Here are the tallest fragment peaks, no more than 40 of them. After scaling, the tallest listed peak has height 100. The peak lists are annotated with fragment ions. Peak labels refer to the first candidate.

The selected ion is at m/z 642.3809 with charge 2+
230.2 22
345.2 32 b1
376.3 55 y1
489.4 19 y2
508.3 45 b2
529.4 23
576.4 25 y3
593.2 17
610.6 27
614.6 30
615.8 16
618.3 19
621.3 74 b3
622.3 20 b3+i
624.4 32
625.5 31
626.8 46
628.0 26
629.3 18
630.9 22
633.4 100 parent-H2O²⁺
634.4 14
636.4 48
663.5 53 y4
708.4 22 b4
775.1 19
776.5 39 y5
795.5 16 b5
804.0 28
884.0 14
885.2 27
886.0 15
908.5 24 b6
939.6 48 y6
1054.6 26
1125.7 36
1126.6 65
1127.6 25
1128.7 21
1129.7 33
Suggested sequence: (tmt)-DYLSSLK(tmt)
Confidence: 90%
Lower-ranked matches: (tmt)-DYISSLK(tmt), 10%
Mass alone cannot separate the I and L versions.
Calculated mass: 1282.7538 Da
Precursor error: -5.1 ppm
Intensity explained: 45%
Cleavages seen: 6 of 6
Measured neutral mass: 1282.747 Da

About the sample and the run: Species: Homo sapiens. Digestion was done with trypsin. The instrument was Orbitrap Fusion Lumos, and the fragmentation method was CID. MS2 resolution: low (0.5 m/z tolerance).